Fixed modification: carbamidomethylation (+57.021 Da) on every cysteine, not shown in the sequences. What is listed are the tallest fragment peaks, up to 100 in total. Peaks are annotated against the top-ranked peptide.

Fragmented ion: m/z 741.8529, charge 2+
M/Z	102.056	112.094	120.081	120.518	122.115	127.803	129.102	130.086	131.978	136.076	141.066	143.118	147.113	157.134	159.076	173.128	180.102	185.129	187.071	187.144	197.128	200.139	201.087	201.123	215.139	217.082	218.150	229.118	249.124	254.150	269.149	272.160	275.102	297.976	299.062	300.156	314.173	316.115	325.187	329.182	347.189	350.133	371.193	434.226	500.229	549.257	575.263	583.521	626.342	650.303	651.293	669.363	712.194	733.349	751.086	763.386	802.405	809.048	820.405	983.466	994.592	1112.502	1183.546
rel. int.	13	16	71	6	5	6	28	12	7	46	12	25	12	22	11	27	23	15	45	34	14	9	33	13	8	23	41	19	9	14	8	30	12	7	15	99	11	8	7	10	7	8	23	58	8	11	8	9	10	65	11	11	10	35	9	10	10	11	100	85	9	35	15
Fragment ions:
| m/z | ion |
|---|---|
| 147.11 | y1 |
| 218.15 | y2 |
| 347.19 | y3 |
| 434.23 | y4 |
| 549.26 | y5 |
| 650.30 | y6 |
| 763.39 | y7 |
| 820.41 | y8 |
| 983.47 | y9 |
| 1112.50 | y10 |
| 1183.55 | y11 |
| 187.07 | b2 |
| 300.16 | b3 |
| 371.19 | b4 |
| 500.23 | b5 |
| 129.10 | y1-H2O |
| 130.09 | y1-NH3 |
| 200.14 | y2-H2O |
| 201.12 | y2-NH3 |
| 329.18 | y3-H2O |
| 802.41 | y8-H2O |
| 159.08 | a2 |
| 272.16 | a3 |
| 733.35 | prec-NH3++ |
| 157.13 | internal-LA-CO |
| 185.13 | internal-LA |
| 187.14 | internal-IT-CO |
| 197.13 | internal-IT-H2O |
| 201.09 | internal-AE |
| 215.14 | internal-IT |
| 217.08 | internal-TD |
| 229.12 | internal-DL |
| 314.17 | internal-LAE |
| 350.13 | internal-EYG |
| 102.06 | imm E |
| 136.08 | imm Y |
Proposed peptide: ADLAEYGITDSEAK
ID confidence: very high
Mass error: +1.8 ppm
Explained intensity: 74%
Backbone bonds with an ion: 12 of 13
Protein match: Mannosyltransferase (TPE_2273, S5ZQ25)
Residues: 144-157
Neutral mass: 1481.691 Da
Residues whose order the peaks leave open: A1-D2

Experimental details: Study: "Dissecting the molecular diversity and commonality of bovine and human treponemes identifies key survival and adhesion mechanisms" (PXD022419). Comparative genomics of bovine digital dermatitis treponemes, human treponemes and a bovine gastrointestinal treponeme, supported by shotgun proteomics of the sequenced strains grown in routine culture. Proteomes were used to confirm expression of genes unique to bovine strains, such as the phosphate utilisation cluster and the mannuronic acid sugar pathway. Recorded for this sample: organism: Treponema pedis; material: cell pellet. Digestion protease: trypsin. The instrument used was Q Exactive.